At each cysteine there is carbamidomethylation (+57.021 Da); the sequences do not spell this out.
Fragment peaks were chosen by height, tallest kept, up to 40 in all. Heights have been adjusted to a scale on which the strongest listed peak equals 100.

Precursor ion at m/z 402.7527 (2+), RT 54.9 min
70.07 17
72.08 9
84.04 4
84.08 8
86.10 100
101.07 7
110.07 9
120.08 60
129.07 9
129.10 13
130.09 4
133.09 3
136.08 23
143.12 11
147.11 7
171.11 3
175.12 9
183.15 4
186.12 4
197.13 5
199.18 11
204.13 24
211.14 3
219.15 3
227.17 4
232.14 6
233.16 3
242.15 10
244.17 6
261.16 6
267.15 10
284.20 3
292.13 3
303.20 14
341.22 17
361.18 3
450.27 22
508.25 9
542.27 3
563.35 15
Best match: AGLIFVGK
Confidence in the match: confident, 99%
Also possible: none
Modified residues: none; Elemental formula: C39H65N9O9; Calculated monoisotopic mass: 803.4905 Da; Error: +0.4 ppm; Protein's organism: Nasonia vitripennis; Stretches of unproven order: A1-G2
Annotation:
  147.11 y1
  204.13 y2
  303.20 y3
  450.27 y4
  563.35 y5
  129.07 b2
  242.15 b3
  129.10 y1-H2O
  130.09 y1-NH3
  186.12 y2-H2O
  101.07 a2
  143.12 int. GL-CO
  171.11 int. GL
  199.18 int. LI-CO
  227.17 int. LI
  233.16 int. IF-CO
  261.16 int. IF
  284.20 int. GLI
  72.08 immonium V
  84.08 immonium K-NH3
  86.10 immonium L/I
  120.08 immonium F

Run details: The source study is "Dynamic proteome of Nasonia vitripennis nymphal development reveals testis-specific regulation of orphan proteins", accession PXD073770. The sample originates from Nasonia vitripennis. Proteomic profiling of heads, legs and testes of Nasonia vitripennis males across four successive pupal stages (white, red-eyed white, bicolor, black nymph), with a focus on testis differentiation. Each tissue and stage was sampled as three independent pools of 64 wasps. Proteolysis: trypsin. Instrument: Q Exactive HF.